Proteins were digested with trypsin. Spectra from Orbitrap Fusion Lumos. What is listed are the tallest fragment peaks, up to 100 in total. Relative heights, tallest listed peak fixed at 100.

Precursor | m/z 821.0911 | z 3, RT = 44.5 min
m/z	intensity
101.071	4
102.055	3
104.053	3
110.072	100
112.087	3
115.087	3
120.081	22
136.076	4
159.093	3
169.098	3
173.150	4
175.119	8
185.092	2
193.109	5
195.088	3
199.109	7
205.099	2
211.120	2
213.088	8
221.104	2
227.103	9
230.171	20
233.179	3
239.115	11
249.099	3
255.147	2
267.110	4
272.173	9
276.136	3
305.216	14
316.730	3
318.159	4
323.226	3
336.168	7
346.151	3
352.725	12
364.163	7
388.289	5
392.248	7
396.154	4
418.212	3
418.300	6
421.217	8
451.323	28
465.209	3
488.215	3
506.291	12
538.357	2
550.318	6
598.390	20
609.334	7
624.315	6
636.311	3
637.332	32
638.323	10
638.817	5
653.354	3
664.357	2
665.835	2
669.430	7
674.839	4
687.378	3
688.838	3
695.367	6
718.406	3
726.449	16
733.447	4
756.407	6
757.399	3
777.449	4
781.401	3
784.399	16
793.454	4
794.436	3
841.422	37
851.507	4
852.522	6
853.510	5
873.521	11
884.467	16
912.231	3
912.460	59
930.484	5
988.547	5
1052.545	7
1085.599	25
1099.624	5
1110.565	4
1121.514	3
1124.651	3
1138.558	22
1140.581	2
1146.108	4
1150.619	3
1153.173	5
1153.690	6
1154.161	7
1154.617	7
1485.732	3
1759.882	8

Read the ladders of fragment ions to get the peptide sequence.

The precursor ion at m/z 821.0911 carries charge 3+, so its neutral mass is 2460.251 Da.

Reading the y ions from the C-terminus, with water plus a proton (19.018) as the start:
y1 451.323: +432.305 = K(+304.21)
y2 598.390: +147.067 = F
y3 669.430: +71.040 = A
y4 726.449: +57.019 = G
y5 873.521: +147.072 = F
y6 988.547: +115.026 = D
y7 1085.599: +97.052 = P
Final y -> MH+: 1375.66 = a gap (residues unknown)

The b series goes from the N-terminus, and its starting value is a proton (1.007):
b1 392.248: +391.241 = S with the terminal +304.21
b2 506.291: +114.043 = N
b3 637.332: +131.041 = M
b4 784.399: +147.067 = F
b5 841.422: +57.023 = G
b6 912.460: +71.038 = A
b8 1138.558: +226.098 = a gap that fits E + P (order open)

From b 1138.558, y 1085.599 and the neutral mass: 238.11 = a gap that fits H + T (order open)

That gives [+304.2071]-SNMFGA(226.098 Da)(238.11 Da)PDFGAFK[+304.2071]; these steps do not settle the rest.

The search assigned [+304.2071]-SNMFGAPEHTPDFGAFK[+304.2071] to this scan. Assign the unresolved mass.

226.098: PE, 226.095 by calculation
238.11: HT, 238.107 by calculation
Whole peptide: calculated 2460.239 Da, measured 2460.251.

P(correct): 99%
Peak identities: 110.072 Imm-H; 912.460 b6; 841.422 b5; 637.332 b3; 451.323 y1; 1085.599 y7; 1138.558 b8; 120.081 Imm-F; 598.390 y2; 784.399 b4; 884.467 a6; 726.449 y4; 305.216 whole tag; 506.291 b2; 873.521 y5; 239.115 int(HT); 227.103 int(PE); 213.088 int(PD); 199.109 int(TP); 392.248 b1; 669.430 y3; 336.168 int(HTP); 609.334 a3; 364.163 int(PEH); 756.407 a4; 988.547 y6; 267.110 int(EH); 1110.565 a8; 318.159 int(HTP-H2O); 104.053 Imm-M; 276.136 int(FGA); 488.215 int(PDFGA); 169.098 int(AP); 346.151 int(PEH-H2O); 653.354 y9-H2O 2+; 465.209 int(PEHT); 249.099 int(EH-H2O); 688.838 b10 2+; 102.055 Imm-E; 205.099 int(FG); 221.104 int(HT-H2O); 211.120 int(HT-CO); 185.092 int(PD-CO)